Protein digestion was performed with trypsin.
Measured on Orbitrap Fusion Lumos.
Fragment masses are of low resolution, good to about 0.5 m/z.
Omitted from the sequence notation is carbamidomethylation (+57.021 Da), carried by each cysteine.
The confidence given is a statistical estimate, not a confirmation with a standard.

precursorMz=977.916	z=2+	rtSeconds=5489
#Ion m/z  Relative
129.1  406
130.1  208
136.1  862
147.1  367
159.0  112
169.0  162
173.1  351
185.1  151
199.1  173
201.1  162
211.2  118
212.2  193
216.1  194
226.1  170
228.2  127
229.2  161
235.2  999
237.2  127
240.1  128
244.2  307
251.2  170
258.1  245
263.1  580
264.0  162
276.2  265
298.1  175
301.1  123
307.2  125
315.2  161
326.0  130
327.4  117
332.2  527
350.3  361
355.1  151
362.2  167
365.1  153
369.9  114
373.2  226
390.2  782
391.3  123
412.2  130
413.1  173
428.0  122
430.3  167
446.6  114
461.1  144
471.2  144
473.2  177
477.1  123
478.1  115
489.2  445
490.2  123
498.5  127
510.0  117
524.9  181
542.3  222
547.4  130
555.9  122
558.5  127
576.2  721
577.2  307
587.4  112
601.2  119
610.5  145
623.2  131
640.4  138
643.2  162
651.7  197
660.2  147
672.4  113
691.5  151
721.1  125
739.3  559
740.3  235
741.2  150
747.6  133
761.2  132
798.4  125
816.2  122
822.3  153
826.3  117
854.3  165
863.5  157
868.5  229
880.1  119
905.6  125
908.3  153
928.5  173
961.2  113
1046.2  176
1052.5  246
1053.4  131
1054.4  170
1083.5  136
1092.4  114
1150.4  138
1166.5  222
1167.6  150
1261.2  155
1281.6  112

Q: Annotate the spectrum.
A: y(1)-H2O at 129.1; imm Y at 136.1; y(1) at 147.1; a(2) at 235.2; y(2)-H2O at 258.1; b(2) at 263.1; y(2) at 276.2; b(3)-H2O at 332.2; b(3) at 350.3; y(3)-NH3 at 373.2; y(3) at 390.2; y(3) iso1 at 391.3; y(4)-H2O at 471.2; y(4) at 489.2; y(4) iso1 at 490.2; y(5) at 576.2; b(6) at 691.5; y(6) at 739.3; y(6) iso1 at 740.3; y(7) at 868.5; y(9)-H3PO4 at 1052.5; y(9)-H3PO4 iso1 at 1053.4; y(9) at 1150.4; y(10)-H3PO4 at 1166.5; y(10)-H3PO4 iso1 at 1167.6; b(11)-H3PO4 at 1281.6

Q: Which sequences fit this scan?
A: VYSLNNNS(ph)DEYSVNEK
How sure: 98%

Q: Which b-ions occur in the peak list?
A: b2, b3 and b6.

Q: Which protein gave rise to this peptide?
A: Zinc-regulated protein 8 (ZRG8, P40021), residues 396 to 411.

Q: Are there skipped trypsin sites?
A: None were missed.

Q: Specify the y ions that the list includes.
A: y1, y2, y3, y4, y5, y6, y7 and y9.